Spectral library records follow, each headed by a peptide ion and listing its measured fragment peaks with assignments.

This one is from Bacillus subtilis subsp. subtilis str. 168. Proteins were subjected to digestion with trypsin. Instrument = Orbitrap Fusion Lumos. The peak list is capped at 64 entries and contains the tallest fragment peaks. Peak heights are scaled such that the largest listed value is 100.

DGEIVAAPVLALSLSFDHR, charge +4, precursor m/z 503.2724
167.06;5
169.13;2
173.06;1 (b2+)
178.28;21
185.09;2
185.13;1
185.16;2
197.13;2
201.12;2
213.09;4
213.16;2
221.08;13
222.08;1
239.09;6
246.18;1
281.05;55
282.05;8
283.03;1
299.06;100
302.10;7 (b3+)
312.18;4 (y2+)
326.97;2
328.67;2
331.16;1 (y5++)
341.02;6
344.98;6
359.03;18
387.22;1
413.23;2
415.04;60
415.18;3 (b4+)
431.07;2
446.25;3
452.25;10 (y12+++)
475.93;2 (y13+++)
476.27;2 (y13+++ 13C)
478.75;4 (y8-H2O++)
499.28;1
514.27;5 (y9-H2O++)
523.27;7 (y9++)
526.97;1
532.63;3 (y15+++)
570.81;5 (y10-H2O++)
574.27;2 (y4+)
574.76;2
579.82;4 (y10++)
580.32;5 (y10++ 13C)
585.29;4 (b6+)
591.31;7
620.34;2 (y11-H2O++)
629.35;1 (y11++)
631.31;2
647.85;4
648.36;5
656.32;5 (b7+)
661.30;5 (y5+)
677.88;6 (y12++)
688.39;1
705.37;7
713.90;2
748.91;2 (y14++)
861.42;2 (y7+)
908.41;1
974.50;3 (y8+)
Match probability: 99%